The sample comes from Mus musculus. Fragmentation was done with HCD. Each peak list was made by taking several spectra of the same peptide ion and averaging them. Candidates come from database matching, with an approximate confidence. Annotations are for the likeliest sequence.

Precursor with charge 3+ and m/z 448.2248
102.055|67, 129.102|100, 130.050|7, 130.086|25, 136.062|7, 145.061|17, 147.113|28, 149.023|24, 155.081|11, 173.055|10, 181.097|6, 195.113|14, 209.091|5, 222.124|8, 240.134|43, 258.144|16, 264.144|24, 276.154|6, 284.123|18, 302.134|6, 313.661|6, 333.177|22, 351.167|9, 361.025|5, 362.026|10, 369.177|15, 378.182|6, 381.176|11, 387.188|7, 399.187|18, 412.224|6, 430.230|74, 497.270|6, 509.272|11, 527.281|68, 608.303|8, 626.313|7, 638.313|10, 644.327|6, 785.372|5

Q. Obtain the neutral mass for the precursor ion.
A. 1341.653 Da [(m/z − 1.00728) × 3].

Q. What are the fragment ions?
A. 147.113 is y1+ +K, 399.187 is y3+ +DH, 527.281 is y4+ +K, 264.144 is y4++, 785.372 is y6+ +EE, 173.055 is b2+ +DG, 129.102 is y1-H2O+, 130.086 is y1-NH3+, 381.176 is y3-H2O+, 509.272 is y4-H2O+, 638.313 is y5-H2O+, 284.123 is b3-NH3+, 412.224 is b4-NH3+, 145.061 is a2+, 369.177 is int(KEE-H2O), 387.188 is int(KEE), 102.055 is imm E

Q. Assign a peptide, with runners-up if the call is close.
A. {"DGKKEEEKDHK": "99%"}

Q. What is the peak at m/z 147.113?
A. mz=147.113; ion=y1+; description=the last residue (K), charge 1+

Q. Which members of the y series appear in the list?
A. y1, y3, y4 and y6.

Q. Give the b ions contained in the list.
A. b2.